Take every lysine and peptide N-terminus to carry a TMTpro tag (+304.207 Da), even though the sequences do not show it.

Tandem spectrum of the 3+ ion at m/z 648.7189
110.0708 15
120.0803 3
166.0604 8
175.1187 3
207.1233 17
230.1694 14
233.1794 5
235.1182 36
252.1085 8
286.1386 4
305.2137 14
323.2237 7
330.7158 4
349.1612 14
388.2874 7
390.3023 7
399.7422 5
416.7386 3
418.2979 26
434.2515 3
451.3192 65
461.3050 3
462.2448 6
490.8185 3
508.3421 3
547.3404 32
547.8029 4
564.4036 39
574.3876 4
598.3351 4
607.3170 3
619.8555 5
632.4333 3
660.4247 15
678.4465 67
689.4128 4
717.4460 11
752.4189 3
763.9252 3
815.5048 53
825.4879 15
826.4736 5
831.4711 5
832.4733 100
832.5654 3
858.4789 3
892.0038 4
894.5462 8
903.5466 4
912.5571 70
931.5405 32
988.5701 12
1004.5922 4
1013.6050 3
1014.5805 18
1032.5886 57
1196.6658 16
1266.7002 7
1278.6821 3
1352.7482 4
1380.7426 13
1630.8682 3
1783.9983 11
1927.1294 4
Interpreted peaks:
b(5) 832.47
y(5) 912.56
y(3) 678.45
y(1) 451.32
b(7) 1032.59
y(4) 815.50
y(2) 564.40
internal PH 235.12
b(2) 547.34
b(6) 931.54
b(1) 418.30
b(7)-H2O 1014.58
internal PH-CO 207.12
b(3) 660.42
Imm-H 110.07
cleaved tag 305.21
internal PHN 349.16
b(10) 1380.74
b(4) 717.45
internal HN 252.11
b(9) 1266.70
a(1) 390.30
internal PHNI 462.24
y(4)-NH3 2+ 399.74
a(6) 903.55
a(10) 1352.75
a(7) 1004.59
internal LGD 286.14
y(6) 1013.61
a(3) 632.43
y(11) 2+ 763.93
Proposed sequence: IELGDVTPHNIK
Chance of being right: 99%
Could also be: none
Modified residues: only the fixed ones
Calculated monoisotopic mass: 1943.1337 Da
Error: +0.6 ppm
Bond coverage: 11 of 11
Protein's organism: Mus musculus
Order not shown by the fragments: none

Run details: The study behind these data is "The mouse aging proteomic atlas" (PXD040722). Organism: Mus musculus. The sample: strain: C57BL/6J; genotype: wild type; mixed in run: ages 6, 15, 24 and 30 months. Digestion of the proteins employed trypsin. Instrument | Orbitrap Fusion Lumos.